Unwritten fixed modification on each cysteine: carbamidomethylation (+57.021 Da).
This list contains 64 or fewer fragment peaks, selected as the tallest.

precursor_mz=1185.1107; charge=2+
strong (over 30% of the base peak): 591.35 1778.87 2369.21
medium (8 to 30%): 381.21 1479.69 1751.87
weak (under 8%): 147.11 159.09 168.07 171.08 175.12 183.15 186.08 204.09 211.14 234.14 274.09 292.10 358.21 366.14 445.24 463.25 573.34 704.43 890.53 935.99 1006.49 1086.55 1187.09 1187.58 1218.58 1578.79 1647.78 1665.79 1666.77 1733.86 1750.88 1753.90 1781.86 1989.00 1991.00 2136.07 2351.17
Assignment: ASISTENFRPNFDVSIPLFSK
Confidence: 0.90
PTMs: none
Mass error: +0.2 ppm
Bond coverage: 7 of 20
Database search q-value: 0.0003
From protein: Exostosin-1 (EXT1, Q16394)
Protein positions: 219-239
Protein's organism: Homo sapiens
Observed mass: 2368.207 Da
Order taken from the database: A1-R9, P10-D13, V14-S15, P17-L18
Peak assignments:
147.11 y1
183.15 internal-IP-CO
211.14 internal-IP
234.14 y2
358.21 internal-PLF
381.21 y3
445.24 internal-PLFS
573.34 y5-H2O
591.35 y5
704.43 y6
890.53 y8
1006.49 b9
1479.69 b13
1647.78 b15-H2O
1665.79 b15
1750.88 a16
1751.87 a16 iso1
1778.87 b16
1989.00 b18
2136.07 b19
2369.21 parent

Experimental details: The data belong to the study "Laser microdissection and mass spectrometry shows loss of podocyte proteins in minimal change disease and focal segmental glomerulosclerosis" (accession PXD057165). Taxon: Homo sapiens. The digestion used trypsin. Tandem mass spectra were obtained on Q Exactive.